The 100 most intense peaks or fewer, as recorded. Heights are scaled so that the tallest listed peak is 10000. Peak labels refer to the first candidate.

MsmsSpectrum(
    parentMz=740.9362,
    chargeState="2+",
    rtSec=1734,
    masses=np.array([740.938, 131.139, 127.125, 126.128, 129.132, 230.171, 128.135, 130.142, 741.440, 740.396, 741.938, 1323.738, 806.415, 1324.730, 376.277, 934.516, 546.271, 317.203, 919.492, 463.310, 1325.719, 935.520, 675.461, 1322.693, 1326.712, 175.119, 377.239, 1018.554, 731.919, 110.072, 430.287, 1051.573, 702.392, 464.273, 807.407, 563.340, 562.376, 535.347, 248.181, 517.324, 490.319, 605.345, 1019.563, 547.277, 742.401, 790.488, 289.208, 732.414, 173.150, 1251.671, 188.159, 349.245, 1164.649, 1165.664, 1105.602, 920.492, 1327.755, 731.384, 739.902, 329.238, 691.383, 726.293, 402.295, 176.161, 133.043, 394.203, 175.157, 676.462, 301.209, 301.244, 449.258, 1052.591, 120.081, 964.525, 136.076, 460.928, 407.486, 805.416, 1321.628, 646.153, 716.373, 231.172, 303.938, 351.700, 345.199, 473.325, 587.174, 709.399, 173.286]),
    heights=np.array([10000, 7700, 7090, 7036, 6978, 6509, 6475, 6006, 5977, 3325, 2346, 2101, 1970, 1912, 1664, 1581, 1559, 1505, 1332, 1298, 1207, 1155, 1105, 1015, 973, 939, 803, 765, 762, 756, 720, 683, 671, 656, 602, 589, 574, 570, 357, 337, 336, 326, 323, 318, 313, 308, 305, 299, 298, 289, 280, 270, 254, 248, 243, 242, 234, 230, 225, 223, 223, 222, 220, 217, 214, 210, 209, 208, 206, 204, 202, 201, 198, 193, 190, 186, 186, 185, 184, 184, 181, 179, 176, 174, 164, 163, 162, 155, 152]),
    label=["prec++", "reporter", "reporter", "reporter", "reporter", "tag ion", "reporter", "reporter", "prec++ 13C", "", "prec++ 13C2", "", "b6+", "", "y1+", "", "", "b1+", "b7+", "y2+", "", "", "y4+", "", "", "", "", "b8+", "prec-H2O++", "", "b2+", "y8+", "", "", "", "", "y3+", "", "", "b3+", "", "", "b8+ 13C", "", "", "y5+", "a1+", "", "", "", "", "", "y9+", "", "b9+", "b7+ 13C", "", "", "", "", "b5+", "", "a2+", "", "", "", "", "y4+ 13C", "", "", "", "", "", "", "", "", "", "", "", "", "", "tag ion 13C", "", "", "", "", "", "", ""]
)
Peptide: [TMT6plex]-SISSSDLVSK[TMT6plex] [0.99]
Modifications: a TMT 6/10/11-plex tag on the N-terminus and a TMT 6/10/11-plex tag on K10
Formula: C58[13C]8H115N13[15N]2O22
Explained intensity: 73%
Bonds covered: 8 of 9
Protein: Vacuolar protein sorting-associated protein 4B (VPS4B, O75351)
Protein positions: 198-207
Species: Homo sapiens
Measured neutral mass: 1479.858 Da
Order not shown by the fragments: none

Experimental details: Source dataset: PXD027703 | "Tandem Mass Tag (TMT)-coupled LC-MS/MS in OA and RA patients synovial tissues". Source organism: Homo sapiens. Sample conditions: run type: fraction series; material: synovial tissue; mixed groups: rheumatoid arthritis pools and osteoarthritis pools; extract: high pH reversed-phase peptide fraction. Proteins were subjected to digestion with trypsin. Instrument: Q Exactive; fragmentation: HCD.